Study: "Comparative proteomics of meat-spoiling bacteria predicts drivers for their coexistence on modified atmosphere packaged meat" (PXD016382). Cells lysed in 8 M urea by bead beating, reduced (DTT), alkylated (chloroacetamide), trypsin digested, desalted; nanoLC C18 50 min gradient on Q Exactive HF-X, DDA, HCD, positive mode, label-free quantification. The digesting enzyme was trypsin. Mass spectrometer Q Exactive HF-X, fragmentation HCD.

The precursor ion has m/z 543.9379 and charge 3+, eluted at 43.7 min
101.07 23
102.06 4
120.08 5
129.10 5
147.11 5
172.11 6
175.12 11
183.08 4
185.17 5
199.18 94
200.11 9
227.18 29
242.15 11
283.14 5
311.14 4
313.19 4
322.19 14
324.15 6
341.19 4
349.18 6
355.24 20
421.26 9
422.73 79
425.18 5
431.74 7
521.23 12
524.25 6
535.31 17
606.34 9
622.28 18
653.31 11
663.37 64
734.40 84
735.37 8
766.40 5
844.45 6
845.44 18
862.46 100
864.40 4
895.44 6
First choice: WHTEVIEITGDSDK
Estimated confidence: 90%
Modifications: none
Theoretical neutral mass: 1628.7682 Da
Intensity explained: 11%
Observed mass: 1628.792 Da
Order not shown by the fragments: W1-H2, T3-V5, G10-D11, S12-D13
Peak assignments:
* 622.28 = y6
* 521.23 = y5
* 653.31 = b5
* 324.15 = b2
* 895.44 = b7
* 349.18 = y3
* 129.10 = y1-H2O
* 147.11 = y1
* 766.40 = b6
* 864.40 = y8
* 102.06 = imm E
Probably mixed in: LIQAGANVFR (2+, m/z 544.82): y1 175.12, b2 227.18, y2 322.19, b3 355.24, y3 421.26, y4 535.31, y5 606.34, y6 663.37, y7 734.40, y8 862.46